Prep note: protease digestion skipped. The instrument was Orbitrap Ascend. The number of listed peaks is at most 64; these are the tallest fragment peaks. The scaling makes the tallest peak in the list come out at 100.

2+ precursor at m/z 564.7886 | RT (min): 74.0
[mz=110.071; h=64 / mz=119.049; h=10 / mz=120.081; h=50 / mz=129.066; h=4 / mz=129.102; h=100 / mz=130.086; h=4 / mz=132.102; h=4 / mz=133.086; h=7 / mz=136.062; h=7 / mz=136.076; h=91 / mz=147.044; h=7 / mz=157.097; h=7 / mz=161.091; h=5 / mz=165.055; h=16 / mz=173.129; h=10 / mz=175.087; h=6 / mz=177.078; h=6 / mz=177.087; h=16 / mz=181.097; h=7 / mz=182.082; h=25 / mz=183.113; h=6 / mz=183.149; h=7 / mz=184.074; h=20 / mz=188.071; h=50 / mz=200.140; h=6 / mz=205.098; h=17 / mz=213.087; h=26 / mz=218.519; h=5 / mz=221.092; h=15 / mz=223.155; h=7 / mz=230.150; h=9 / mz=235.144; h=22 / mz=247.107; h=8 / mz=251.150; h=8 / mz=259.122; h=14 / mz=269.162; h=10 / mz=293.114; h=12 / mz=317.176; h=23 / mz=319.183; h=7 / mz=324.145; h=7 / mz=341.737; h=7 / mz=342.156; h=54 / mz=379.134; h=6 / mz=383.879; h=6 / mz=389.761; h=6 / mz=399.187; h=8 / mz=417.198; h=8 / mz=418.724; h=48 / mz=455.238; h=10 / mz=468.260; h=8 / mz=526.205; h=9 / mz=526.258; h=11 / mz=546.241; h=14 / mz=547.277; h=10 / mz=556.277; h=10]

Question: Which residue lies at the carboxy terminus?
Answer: Tryptophan (W).

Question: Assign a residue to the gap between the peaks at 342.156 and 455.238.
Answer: The distance between the peaks is 113.082, which fits the residue mass of leucine or isoleucine (L/I), 113.084.

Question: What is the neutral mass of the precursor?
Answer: Mass (neutral) 1127.563 Da, computed as (m/z − 1.00728) × 2.

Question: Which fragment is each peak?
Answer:
205.098 → y_1
342.156 → y_2
455.238 → y_3
230.150 → b_2
324.145 → y_2-H2O
556.277 → p-NH3^2
110.071 → immonium H

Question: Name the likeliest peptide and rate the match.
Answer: KTSDELLHW
Assignment confidence: high

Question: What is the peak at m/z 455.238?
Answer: m/z 455.238, ion y_3, the last 3 residues (LHW), charge 1+.